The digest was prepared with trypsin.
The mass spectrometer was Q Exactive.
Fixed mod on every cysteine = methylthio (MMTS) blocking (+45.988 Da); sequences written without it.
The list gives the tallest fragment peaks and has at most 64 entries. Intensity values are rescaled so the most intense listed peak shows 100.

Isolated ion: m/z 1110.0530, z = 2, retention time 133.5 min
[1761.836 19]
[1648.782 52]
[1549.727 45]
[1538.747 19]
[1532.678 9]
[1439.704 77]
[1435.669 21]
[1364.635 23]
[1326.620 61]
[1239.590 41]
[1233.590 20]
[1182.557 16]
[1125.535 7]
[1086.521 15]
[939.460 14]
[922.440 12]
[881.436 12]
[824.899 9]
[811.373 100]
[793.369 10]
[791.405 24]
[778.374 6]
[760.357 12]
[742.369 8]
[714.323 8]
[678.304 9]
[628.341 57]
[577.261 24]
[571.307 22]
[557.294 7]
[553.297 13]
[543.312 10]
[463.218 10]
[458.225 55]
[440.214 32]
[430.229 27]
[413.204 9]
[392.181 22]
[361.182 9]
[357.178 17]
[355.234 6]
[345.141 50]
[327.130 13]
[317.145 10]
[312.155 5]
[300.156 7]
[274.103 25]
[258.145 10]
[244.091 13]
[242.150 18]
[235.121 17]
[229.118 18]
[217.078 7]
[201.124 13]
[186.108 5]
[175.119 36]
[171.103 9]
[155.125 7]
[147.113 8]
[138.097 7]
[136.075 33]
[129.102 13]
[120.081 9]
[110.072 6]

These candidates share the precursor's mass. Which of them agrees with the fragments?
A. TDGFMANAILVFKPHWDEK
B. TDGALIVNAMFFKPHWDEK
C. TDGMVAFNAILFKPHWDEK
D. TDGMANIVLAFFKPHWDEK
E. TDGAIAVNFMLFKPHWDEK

B fits best. For the b and y ions, the match counts are 8 for A, 18 for B, 8 for C, 9 for D and 13 for E.

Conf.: 99%
Assignments: 811.373: y6; 458.225: b5; 1648.782: y13; 345.141: b4; 1549.727: y12; 440.214: b5-H2O; 430.229: a5; 274.103: b3; 577.261: y4; 1364.635: y10; 571.307: b6; 1435.669: y11; 1233.590: y9; 242.150: int GAL; 357.178: int DGAL; 1086.521: y8; 939.460: y7; 244.091: int DGA; 129.102: y1-H2O; 553.297: b6-H2O; 327.130: b4-H2O; 881.436: y14^2; 922.440: y7-NH3; 543.312: a6; 793.369: y6-H2O; 258.145: y2-H2O; 317.145: a4; 120.081: F immonium; 1532.678: y12-NH3; 824.899: y13^2; 147.113: y1; 714.323: y5; 217.078: b2; 110.072: H immonium; 355.234: int GALI